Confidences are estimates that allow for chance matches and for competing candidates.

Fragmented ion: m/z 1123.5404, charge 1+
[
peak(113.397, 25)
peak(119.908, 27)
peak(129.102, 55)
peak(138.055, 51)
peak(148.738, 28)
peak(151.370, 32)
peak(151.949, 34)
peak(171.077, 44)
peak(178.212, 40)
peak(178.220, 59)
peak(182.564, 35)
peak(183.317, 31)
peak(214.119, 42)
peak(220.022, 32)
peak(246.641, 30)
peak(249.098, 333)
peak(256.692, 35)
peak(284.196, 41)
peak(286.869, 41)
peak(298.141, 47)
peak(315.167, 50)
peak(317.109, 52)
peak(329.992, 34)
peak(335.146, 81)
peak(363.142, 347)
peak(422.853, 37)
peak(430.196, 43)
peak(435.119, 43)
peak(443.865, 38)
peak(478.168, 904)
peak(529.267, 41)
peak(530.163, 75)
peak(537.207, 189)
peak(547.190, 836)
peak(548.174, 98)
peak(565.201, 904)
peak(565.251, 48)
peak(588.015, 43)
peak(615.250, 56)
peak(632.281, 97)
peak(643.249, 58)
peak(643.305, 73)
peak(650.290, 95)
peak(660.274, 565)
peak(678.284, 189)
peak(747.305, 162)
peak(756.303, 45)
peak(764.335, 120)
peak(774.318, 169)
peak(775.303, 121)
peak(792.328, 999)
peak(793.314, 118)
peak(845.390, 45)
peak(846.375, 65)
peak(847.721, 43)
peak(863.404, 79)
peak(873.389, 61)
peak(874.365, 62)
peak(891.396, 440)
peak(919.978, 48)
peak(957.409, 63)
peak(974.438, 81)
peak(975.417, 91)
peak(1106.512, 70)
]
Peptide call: [Gln->pyro-Glu]-QHNDSLNVTL
Certainty: 99%
Not ruled out: nothing close
Calculated mass: 1122.5306 Da
Bonds covered: 7 of 9
Protein: Phosphatidylinositol 3-kinase regulatory subunit alpha (PIK3R1, P27986)
Position in protein: 705-714
Organism: Homo sapiens
Residues whose order the peaks leave open: Q1-H2, T9-L10
Assignments: internal NV at 214.119, b2 at 249.098, internal SLN at 315.167, internal NDS at 317.109, a3 at 335.146, b3 at 363.142, internal NDSL at 430.196, b4 at 478.168, a5 at 537.207, b5-H2O at 547.190, b5-NH3 at 548.174, b5 at 565.201, a6 at 650.290, b6-H2O at 660.274, b6 at 678.284, a7 at 764.335, b7-H2O at 774.318, b7-NH3 at 775.303, b7 at 792.328, a8 at 863.404, b8-H2O at 873.389, b8-NH3 at 874.365, b8 at 891.396, b9-H2O at 974.438, b9-NH3 at 975.417, p-NH3 at 1106.512

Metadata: Biological source: Homo sapiens. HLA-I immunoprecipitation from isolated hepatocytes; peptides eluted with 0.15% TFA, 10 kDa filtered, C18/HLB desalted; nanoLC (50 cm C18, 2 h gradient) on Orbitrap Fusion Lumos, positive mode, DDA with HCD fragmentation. These are peptides measured without any protease digest. Acquisition: HCD on Orbitrap Fusion Lumos.